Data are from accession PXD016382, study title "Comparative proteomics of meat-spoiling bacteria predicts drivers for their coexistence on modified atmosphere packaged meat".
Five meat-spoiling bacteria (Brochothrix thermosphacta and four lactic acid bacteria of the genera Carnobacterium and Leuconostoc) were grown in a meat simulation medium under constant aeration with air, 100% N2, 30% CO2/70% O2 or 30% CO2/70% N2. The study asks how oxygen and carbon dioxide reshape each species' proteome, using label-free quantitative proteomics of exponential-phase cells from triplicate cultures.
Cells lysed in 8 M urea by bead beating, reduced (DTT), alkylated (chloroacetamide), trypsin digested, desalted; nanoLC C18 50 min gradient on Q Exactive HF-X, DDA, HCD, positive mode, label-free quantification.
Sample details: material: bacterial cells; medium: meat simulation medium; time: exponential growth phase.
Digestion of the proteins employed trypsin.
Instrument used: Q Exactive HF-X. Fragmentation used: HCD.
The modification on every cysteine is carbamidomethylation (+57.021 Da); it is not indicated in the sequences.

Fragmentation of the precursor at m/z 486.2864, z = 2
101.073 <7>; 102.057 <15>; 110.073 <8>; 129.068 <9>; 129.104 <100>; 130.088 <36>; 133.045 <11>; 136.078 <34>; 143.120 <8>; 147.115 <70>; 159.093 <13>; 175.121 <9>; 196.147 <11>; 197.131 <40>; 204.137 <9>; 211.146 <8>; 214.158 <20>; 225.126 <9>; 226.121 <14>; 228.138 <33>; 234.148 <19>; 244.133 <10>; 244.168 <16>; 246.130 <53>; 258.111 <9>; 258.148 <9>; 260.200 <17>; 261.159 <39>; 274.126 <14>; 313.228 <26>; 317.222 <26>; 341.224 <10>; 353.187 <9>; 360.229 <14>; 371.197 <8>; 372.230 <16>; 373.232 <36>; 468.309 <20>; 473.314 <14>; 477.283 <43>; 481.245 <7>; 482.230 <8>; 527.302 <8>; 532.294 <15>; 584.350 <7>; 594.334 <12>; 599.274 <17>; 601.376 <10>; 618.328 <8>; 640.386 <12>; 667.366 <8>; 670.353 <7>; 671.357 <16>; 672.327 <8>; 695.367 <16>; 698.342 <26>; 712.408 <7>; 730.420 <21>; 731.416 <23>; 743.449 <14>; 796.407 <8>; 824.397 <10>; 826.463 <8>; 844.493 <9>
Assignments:
mz,ion
147.12,y1 +K
261.16,y2 +N
360.23,y3 +V
473.31,y4 +L
601.38,y5 +Q
730.42,y6 +E
371.20,b3 +QIE
129.10,y1-H2O
130.09,y1-NH3
244.13,y2-NH3
584.35,y5-NH3
712.41,y6-H2O
225.13,b2-NH3
353.19,b3-H2O
481.25,b4-H2O
482.23,b4-NH3
594.33,b5-H2O
101.07,a1
214.16,a2
477.28,prec-H2O^2
341.22,int(QLV)
102.06,imm E
Best candidate: QIEQLVNK - 0.75; else QLEQLVNK - 0.25
Precursor neutral mass: 970.558 Da